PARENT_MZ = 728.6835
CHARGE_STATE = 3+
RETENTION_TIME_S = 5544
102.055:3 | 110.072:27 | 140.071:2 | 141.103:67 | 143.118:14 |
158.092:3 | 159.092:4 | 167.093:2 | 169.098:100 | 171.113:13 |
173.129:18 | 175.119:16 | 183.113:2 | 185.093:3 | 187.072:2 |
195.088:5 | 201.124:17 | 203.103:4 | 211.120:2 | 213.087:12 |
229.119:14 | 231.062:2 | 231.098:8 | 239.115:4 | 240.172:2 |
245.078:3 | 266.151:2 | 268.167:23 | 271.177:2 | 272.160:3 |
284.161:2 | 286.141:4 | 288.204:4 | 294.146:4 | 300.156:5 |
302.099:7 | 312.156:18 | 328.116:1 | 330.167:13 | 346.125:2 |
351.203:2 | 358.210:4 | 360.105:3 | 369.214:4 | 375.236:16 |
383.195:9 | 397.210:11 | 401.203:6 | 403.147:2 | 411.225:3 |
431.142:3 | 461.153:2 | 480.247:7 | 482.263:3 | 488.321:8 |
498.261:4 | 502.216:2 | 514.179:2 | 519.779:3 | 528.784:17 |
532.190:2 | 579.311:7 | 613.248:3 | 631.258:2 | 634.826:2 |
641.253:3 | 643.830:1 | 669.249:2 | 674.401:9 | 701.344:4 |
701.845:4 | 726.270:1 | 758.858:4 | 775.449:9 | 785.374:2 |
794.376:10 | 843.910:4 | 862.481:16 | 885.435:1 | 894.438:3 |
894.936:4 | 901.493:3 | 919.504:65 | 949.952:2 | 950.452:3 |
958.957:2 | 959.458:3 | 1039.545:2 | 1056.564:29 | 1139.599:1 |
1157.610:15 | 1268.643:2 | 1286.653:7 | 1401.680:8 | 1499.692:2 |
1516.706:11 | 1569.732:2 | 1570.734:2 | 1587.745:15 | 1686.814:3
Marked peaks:
* 175.119 = y(1)
* 288.204 = y(2)
* 375.236 = y(3)
* 488.321 = y(4)
* 674.401 = y(5)
* 775.449 = y(6)
* 862.481 = y(7)
* 919.504 = y(8)
* 1056.564 = y(9)
* 528.784 = y(9)²⁺
* 1157.610 = y(10)
* 579.311 = y(10)²⁺
* 1286.653 = y(11)
* 643.830 = y(11)²⁺
* 1401.680 = y(12)
* 701.344 = y(12)²⁺
* 1516.706 = y(13)
* 758.858 = y(13)²⁺
* 1587.745 = y(14)
* 794.376 = y(14)²⁺
* 1686.814 = y(15)
* 843.910 = y(15)²⁺
* 894.438 = y(16)²⁺
* 958.957 = y(17)²⁺
* 169.098 = b(2)
* 268.167 = b(3)
* 397.210 = b(4)
* 498.261 = b(5)
* 158.092 = y(1)-NH3
* 271.177 = y(2)-NH3
* 358.210 = y(3)-NH3
* 901.493 = y(8)-H2O
* 1039.545 = y(9)-NH3
* 519.779 = y(9)-H2O²⁺
* 1139.599 = y(10)-H2O
* 1268.643 = y(11)-H2O
* 634.826 = y(11)-H2O²⁺
* 1499.692 = y(13)-NH3
* 1569.732 = y(14)-H2O
* 785.374 = y(14)-H2O²⁺
* 885.435 = y(16)-H2O²⁺
* 949.952 = y(17)-H2O²⁺
* 950.452 = y(17)-NH3²⁺
* 480.247 = b(5)-H2O
* 141.103 = a(2)
* 240.172 = a(3)
* 369.214 = a(4)
* 143.118 = internal AV-CO
* 167.093 = internal HG-CO
* 171.113 = internal AV
* 173.129 = internal TV-CO
* 183.113 = internal TV-H2O
* 187.072 = internal AD
* 195.088 = internal HG
* 201.124 = internal TV
* 203.103 = internal ET-CO
* 211.120 = internal TH-CO
* 213.087 = internal ET-H2O
* 229.119 = internal VE
* 231.062 = internal DD
* 231.098 = internal ET
* 239.115 = internal TH
* 245.078 = internal DE
* 272.160 = internal TVA
* 286.141 = internal VAD
* 300.156 = internal AVE
* 302.099 = internal ADD
* 312.156 = internal VET-H2O
* 328.116 = internal DET-H2O
* 330.167 = internal VET
* 346.125 = internal DET
* 360.105 = internal DDE
* 401.203 = internal AVET
* 431.142 = internal ADDE
* 461.153 = internal DDET
* 102.055 = Imm-E
* 110.072 = Imm-H
* 159.092 = Imm-W
* 701.845 = y(12)²⁺ iso1
* 894.936 = y(16)²⁺ iso1
* 959.458 = y(17)²⁺ iso1
* 1570.734 = y(14)-H2O iso1
Interpretation: PAVETVADDETHGSTWISLR (confidence 90%)
PTMs: none
Mass error: -9.5 ppm
Matched intensity: 94%
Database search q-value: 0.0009
From protein: NUDIX domain-containing protein (JK351_12485, A0A8T5C3S2)
Protein positions: 131-150
Species: Haloferax volcanii
Order not fixed by the main ion series: P1-A2

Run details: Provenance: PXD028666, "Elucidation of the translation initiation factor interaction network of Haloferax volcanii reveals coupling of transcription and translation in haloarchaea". The sample is from Haloferax volcanii. Experimental condition: material: cytoplasmic extract, nickel affinity eluate; extract: His6-tag co-affinity isolation, tryptic digest. Protease used: trypsin. Spectra were acquired by HCD fragmentation; the instrument was LTQ Orbitrap Velos.